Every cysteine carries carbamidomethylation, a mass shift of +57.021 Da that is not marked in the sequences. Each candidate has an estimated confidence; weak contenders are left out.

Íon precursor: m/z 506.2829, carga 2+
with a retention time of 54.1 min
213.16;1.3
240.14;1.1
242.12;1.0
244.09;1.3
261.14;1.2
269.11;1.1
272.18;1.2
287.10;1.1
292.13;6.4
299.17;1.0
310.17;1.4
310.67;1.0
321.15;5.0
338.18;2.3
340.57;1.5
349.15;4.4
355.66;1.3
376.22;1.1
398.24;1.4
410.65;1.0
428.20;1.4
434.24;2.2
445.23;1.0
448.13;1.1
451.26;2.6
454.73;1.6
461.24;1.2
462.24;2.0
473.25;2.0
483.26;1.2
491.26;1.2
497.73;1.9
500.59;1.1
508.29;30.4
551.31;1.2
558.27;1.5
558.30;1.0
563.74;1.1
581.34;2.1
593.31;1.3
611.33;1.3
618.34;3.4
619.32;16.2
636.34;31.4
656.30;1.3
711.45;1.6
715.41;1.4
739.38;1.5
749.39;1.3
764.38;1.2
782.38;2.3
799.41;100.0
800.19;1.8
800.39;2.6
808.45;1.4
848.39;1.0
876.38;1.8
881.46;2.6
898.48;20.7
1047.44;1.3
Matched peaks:
* 799.41 = y6
* 636.34 = y5
* 508.29 = y4
* 898.48 = y7
* 619.32 = y5-NH3
* 292.13 = int YQ
* 321.15 = y2-NH3
* 349.15 = int YQG
* 881.46 = y7-NH3
* 451.26 = y3
* 338.18 = y2
* 782.38 = y6-NH3
* 434.24 = y3-NH3
* 213.16 = b2
* 491.26 = y4-NH3
* 376.22 = b3
* 299.17 = int QGI
Candidates:
#1 LVYQGIYR, 99%
Modified residues: none; Monoisotopic mass: 1010.5549 Da; Mass error: -3.6 ppm; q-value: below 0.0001; Protein: Phosphatidylethanolamine N-methyltransferase (cho2, O74787); Position in protein: 533-540; Measured neutral mass: 1010.551 Da; Order taken from the database: Y7-R8

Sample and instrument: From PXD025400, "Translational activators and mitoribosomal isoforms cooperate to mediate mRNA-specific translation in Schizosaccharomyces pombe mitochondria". Sampled organism(s): Schizosaccharomyces pombe 927. The study identifies translational activators (Cbp7, Cbp8) and partners controlling Cytb and Cox1 synthesis in fission yeast mitochondria. cMyc-tagged Cbp7, Mrh5 and Ppr4 were immunoprecipitated from mitochondrial extracts, with an untagged wild type as control, and co-purifying proteins were identified by LC-MS/MS. Conditions of this sample: material: mitochondria; extract: anti-cMyc immunoprecipitate. Protease for the digest: trypsin. Recorded on timsTOF Pro.